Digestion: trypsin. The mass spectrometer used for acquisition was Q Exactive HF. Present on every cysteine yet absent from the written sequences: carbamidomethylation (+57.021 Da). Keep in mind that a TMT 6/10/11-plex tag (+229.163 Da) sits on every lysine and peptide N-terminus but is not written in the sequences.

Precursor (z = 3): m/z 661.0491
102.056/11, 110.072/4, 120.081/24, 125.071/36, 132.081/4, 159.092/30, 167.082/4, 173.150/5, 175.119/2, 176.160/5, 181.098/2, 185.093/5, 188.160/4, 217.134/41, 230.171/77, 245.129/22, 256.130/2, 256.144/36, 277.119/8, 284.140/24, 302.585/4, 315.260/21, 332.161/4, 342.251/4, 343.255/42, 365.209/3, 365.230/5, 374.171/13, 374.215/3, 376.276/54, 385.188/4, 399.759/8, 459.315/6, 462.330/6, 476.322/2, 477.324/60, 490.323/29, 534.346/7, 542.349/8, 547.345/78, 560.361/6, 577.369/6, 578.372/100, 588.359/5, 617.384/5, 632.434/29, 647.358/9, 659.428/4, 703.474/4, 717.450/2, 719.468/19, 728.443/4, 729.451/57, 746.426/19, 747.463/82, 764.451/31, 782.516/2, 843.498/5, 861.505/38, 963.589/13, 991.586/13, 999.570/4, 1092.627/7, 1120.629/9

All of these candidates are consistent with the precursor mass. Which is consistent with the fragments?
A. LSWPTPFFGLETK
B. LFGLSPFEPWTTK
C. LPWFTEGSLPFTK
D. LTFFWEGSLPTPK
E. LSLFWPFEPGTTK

B: LFGLSPFEPWTTK.

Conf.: 0.99
Annotation:
| m/z | ion |
|---|---|
| 102.056 | Imm-E |
| 120.081 | Imm-F |
| 159.092 | Imm-W |
| 167.082 | internal SP-H2O |
| 185.093 | internal SP |
| 217.134 | internal PF-CO |
| 230.171 | intact tag |
| 245.129 | internal PF |
| 256.144 | internal PW-CO |
| 277.119 | internal FE |
| 284.140 | internal PW |
| 315.260 | a1 |
| 332.161 | internal SPF |
| 343.255 | b1 |
| 374.171 | internal PFE |
| 374.215 | y4-NH3++ |
| 376.276 | y1 |
| 385.188 | internal PWT |
| 459.315 | y2-H2O |
| 462.330 | a2 |
| 477.324 | y2 |
| 490.323 | b2 |
| 547.345 | b3 |
| 560.361 | y3-H2O |
| 578.372 | y3 |
| 719.468 | a5 |
| 729.451 | b5-H2O |
| 747.463 | b5 |
| 764.451 | y4 |
| 843.498 | y5-H2O |
| 861.505 | y5 |
| 963.589 | a7 |
| 991.586 | b7 |
| 1092.627 | a8 |
| 1120.629 | b8 |